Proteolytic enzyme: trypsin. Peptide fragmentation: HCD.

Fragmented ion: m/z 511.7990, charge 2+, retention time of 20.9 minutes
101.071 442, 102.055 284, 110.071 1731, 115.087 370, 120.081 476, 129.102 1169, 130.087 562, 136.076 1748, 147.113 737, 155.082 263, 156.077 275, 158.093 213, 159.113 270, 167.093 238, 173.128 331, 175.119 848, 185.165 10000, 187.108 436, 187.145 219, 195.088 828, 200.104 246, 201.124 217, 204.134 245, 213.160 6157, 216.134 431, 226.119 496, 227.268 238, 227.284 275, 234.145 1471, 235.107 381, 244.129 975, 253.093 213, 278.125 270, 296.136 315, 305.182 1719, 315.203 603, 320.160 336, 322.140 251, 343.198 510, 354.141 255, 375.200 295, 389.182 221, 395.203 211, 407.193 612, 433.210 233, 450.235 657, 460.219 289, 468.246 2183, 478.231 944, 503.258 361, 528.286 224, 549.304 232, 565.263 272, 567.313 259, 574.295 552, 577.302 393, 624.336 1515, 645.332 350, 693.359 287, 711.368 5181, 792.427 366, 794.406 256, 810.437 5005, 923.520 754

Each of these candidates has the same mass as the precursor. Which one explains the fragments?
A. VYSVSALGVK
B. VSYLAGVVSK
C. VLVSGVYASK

Candidate C. In terms of matched b and y ions, the counts are 2 for A, 4 for B and 10 for C.

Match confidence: 99%
Assigned peaks: 147.11 y1, 234.15 y2, 305.18 y3, 468.25 y4, 567.31 y5, 624.34 y6, 711.37 y7, 810.44 y8, 923.52 y9, 213.16 b2, 129.10 y1-H2O, 130.09 y1-NH3, 216.13 y2-H2O, 450.24 y4-H2O, 549.30 y5-H2O, 693.36 y7-H2O, 792.43 y8-H2O, 185.17 a2, 159.11 internal VS-CO, 187.11 internal VS, 226.12 internal VSG-H2O, 235.11 internal YA, 244.13 internal VSG, 320.16 internal GVY, 322.14 internal YAS, 343.20 internal VSGV, 407.19 internal SGVY, 136.08 imm. Y